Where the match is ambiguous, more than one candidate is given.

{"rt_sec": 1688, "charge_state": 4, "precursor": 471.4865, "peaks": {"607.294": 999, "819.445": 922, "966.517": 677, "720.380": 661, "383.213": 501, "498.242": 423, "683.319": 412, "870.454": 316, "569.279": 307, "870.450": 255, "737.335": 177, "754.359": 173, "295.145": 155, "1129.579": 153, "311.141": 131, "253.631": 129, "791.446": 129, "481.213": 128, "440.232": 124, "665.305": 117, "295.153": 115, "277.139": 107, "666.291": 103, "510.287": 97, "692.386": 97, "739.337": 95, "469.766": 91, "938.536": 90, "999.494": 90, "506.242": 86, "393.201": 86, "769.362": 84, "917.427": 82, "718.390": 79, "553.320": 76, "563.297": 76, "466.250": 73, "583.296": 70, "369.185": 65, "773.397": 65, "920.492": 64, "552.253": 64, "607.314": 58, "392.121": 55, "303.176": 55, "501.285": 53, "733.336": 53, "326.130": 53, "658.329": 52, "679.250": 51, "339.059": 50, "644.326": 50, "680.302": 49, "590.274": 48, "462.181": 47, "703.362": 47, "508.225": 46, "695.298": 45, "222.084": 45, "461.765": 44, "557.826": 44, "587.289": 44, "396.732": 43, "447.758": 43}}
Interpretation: THRPDIVFYANADAHR
Probability correct: 50%
Lower-ranked matches: THRPDLVFYANADAHR, probability 50%
Neutral mass: 1881.917 Da
Fragment annotation, assuming the first:
mz,ion
383.21,y3
498.24,y4
569.28,y5
683.32,y6
754.36,y7
917.43,y8
607.29,b5
720.38,b6
819.45,b7
966.52,b8
1129.58,b9
295.15,y2-NH3
481.21,y4-NH3
552.25,y5-NH3
665.31,y6-H2O
666.29,y6-NH3
737.34,y7-NH3
590.27,b5-NH3
295.15,b5-H2O++
692.39,a6
311.14,int(FY)
369.19,int(RPD)

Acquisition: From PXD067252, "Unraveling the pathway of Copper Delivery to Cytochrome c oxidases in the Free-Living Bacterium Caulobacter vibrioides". Sample species: Caulobacter vibrioides NA1000. Sample details: strain: NA1000; material: whole cells. Peptides were produced with trypsin as the protease. Measured on timsTOF Pro.